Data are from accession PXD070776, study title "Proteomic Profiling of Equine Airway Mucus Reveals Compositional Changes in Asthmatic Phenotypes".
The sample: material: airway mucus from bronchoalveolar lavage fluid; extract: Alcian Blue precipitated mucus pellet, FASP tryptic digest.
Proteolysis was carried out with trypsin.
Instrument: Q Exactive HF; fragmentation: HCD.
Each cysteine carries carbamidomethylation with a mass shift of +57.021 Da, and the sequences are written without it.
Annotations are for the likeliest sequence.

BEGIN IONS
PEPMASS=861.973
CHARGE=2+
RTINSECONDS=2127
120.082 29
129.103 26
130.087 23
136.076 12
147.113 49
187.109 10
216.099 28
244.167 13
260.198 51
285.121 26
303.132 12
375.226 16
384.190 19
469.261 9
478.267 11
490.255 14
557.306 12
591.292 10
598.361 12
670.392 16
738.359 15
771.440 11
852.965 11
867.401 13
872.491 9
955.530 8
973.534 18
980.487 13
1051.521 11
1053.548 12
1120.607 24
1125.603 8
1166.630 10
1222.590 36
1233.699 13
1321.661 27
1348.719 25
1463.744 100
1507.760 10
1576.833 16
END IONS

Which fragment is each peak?
- 147.113: y1 +K
- 260.198: y2 +I
- 375.226: y3 +D
- 490.255: y4 +D
- 1053.548: y9
- 1166.630: y10 +L
- 557.306: b5
- 670.392: b6 +L
- 771.440: b7 +T
- 872.491: b8 +T
- 973.534: b9 +T
- 1120.607: b10 +F
- 1233.699: b11 +L
- 1348.719: b12 +D
- 1463.744: b13 +D
- 1576.833: b14 +I
- 129.103: y1-H2O
- 130.087: y1-NH3
- 955.530: b9-H2O
- 478.267: b9-H2O²⁺
- 852.965: p-H2O²⁺
- 120.082: F immonium

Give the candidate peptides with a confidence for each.
SRDVVLTTTFLDDIK - very high
Further peaks fit a co-eluting peptide: SQSVVGNALEFGNSWK, charge 2, m/z 861.93; its peaks: b2 216.099, b3 303.132, y5 591.292, y6 738.359, y7 867.401, y8 980.487, y9 1051.521, y11 1222.590, y12 1321.661, y14 1507.760